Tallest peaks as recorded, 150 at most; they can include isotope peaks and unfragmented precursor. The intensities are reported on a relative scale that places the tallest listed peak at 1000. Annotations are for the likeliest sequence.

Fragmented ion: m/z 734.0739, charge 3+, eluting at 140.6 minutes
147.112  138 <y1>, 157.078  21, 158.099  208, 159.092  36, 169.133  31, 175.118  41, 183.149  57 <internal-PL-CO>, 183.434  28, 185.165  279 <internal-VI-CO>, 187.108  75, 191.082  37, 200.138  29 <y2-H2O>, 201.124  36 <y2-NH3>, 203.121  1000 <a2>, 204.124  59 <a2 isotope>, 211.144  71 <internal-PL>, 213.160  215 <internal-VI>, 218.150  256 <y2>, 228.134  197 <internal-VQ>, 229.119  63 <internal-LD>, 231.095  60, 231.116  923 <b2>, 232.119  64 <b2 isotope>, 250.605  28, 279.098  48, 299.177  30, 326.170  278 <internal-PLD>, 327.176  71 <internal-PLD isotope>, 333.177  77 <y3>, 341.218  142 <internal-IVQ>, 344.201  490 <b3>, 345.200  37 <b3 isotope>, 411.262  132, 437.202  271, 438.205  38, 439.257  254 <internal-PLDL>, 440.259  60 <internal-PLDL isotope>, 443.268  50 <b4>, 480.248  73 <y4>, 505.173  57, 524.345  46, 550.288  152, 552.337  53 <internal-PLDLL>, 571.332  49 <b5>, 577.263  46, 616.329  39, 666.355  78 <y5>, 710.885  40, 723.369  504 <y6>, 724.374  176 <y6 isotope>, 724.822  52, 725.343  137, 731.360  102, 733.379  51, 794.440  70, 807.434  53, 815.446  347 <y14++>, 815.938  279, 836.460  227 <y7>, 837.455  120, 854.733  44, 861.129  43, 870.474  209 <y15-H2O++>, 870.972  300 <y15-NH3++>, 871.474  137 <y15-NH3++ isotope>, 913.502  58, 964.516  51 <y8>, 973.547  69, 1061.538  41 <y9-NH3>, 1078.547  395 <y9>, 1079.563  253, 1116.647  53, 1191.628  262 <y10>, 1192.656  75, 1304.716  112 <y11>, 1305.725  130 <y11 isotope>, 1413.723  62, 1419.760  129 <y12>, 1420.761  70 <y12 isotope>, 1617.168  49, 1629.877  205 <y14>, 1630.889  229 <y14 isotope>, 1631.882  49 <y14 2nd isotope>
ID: MVIVQPLDLLNQIGK(+58.01)FDAK
Estimated confidence: 75%
Precursor neutral mass: 2199.200 Da

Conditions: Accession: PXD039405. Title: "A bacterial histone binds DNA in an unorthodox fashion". Sample conditions: organism: Bdellovibrio bacteriovorus; material: cells; extract: whole cell extract; method: Q Exactive, HCD, 120 min gradient. Digestion was done with trypsin. Fragmentation mode: HCD.